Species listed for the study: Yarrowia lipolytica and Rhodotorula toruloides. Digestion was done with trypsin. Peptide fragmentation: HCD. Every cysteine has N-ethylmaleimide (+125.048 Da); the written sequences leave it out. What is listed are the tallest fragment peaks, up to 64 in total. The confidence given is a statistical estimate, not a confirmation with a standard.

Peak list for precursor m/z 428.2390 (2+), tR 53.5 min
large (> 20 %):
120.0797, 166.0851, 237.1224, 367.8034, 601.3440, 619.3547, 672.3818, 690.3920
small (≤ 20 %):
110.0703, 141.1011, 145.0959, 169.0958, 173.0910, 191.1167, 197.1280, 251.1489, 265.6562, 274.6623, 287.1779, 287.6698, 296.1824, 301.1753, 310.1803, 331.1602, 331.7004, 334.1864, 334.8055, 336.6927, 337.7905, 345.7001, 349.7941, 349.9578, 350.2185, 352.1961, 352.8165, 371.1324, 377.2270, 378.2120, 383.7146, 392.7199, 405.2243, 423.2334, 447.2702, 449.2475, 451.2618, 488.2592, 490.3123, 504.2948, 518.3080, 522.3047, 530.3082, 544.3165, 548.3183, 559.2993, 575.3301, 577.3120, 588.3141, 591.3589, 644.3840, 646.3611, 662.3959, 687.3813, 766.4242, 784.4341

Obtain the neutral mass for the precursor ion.
The m/z less the proton mass (1.00728), all multiplied by 2, is 854.463 Da.

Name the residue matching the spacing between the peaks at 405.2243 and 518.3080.
A gap of 113.0837 fits leucine or isoleucine (L/I), residue mass 113.0841.

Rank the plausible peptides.
APVHLTAF
Confidence: 0.99

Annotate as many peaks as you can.
immonium H 110.0703, immonium F 120.0797, a2+ 141.1011, int. TA-CO 145.0959, y1+ 166.0851, b2+ 169.0958, int. TA 173.0910, int. PV 197.1280, y2+ 237.1224, int. HL 251.1489, b6-H2O++ 301.1753, b6++ 310.1803, int. PVH 334.1864, b7-H2O++ 336.6927, b7++ 345.7001, int. VHL 350.2185, int. HLT 352.1961, a4+ 377.2270, y7-H2O++ 383.7146, y7++ 392.7199, b4+ 405.2243, int. HLTA 423.2334, int. PVHL 447.2702, a5+ 490.3123, b5+ 518.3080, int. PVHLT 548.3183, y5+ 588.3141, a6+ 591.3589, b6-H2O+ 601.3440, b6+ 619.3547, a7+ 662.3959, b7-H2O+ 672.3818, y6+ 687.3813, b7+ 690.3920, y7-H2O+ 766.4242, y7+ 784.4341

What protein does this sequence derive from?
BY PROTMAP: gi|342319576|gb|EGU11523.1| 60S ribosomal protein L3 [Rhodotorula glutinis ATCC 204091] (FGENESH: predicted gene_6.36, A0A0K3CE84, Rhodotorula toruloides), residues 88 to 95; it is shared, with other genes numbering 3.

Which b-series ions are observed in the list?
b2, b4, b5, b6 and b7.

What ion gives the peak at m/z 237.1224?
It is y2+ at m/z 237.1224: the last 2 residues (AF), charge 1+.